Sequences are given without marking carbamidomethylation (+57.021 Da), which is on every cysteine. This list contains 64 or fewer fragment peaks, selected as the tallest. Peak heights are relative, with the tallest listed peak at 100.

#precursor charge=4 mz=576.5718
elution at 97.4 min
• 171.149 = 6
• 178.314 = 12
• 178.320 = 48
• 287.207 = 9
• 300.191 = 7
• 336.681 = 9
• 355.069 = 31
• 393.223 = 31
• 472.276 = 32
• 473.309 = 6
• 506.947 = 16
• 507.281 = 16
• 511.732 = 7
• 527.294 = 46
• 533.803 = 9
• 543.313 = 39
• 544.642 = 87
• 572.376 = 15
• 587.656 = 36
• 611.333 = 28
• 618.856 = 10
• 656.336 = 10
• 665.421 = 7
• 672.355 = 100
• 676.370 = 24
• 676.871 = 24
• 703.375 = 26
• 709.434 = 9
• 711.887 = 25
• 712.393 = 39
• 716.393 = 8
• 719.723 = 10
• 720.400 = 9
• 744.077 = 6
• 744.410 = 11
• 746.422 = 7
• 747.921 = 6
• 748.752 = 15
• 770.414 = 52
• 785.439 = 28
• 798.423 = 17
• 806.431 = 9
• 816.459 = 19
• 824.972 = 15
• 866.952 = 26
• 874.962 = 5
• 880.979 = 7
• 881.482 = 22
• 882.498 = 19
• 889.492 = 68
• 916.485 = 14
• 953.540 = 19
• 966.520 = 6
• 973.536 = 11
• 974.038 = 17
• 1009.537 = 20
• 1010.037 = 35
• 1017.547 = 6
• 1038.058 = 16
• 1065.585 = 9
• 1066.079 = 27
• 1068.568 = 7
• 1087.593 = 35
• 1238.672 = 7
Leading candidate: GVLSVVHGDKGAVDALIEAPEVK
Match confidence: very high, 99%
Formula: C102H171N27O33
Calculated mass: 2302.2533 Da
Error: +2.1 ppm
Cleavages seen: 19 of 22
Neutral mass: 2302.258 Da
Order taken from the database: G8-D9, K10-G11, A12-V13
Interpreted peaks: 472.276 is y4; 543.313 is y5; 672.355 is y6; 336.681 is y6++; 785.439 is y7; 393.223 is y7++; 806.431 is y16++; 874.962 is y17++; 974.038 is y19++; 1017.547 is y20++; 716.393 is y21+++; 527.294 is z5; 656.336 is z6; 882.498 is z8; 953.540 is z9; 1068.568 is z10; 1238.672 is z12; 712.393 is z14++; 798.423 is z16++; 866.952 is z17++; 1009.537 is z20++; 1066.079 is z21++; 744.077 is z22+++; 703.375 is b15++; 506.947 is b16+++; 816.459 is b17++; 544.642 is b17+++; 880.979 is b18++; 587.656 is b18+++; 611.333 is b19+++; 719.723 is b22+++; 287.207 is c3; 473.309 is c5; 572.376 is c6; 709.434 is c7; 881.482 is c9; 533.803 is c11++; 618.856 is c13++; 676.370 is c14++; 711.887 is c15++; 824.972 is c17++; 889.492 is c18++; 973.536 is c20++; 1038.058 is c21++; 1087.593 is c22++; 1065.585 is c11-H; 300.191 is internal VLS; 507.281 is b16+++ 13C; 676.871 is c14++ 13C; 744.410 is z22+++ 13C; 1010.037 is z20++ 13C

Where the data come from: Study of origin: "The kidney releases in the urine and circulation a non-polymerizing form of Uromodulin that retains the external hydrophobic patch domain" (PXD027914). Experimental condition: organism: Homo sapiens; method: Orbitrap Fusion Lumos, trypsin digest, EThcD. Digestion protease: trypsin. Peptides were fragmented with EThcD.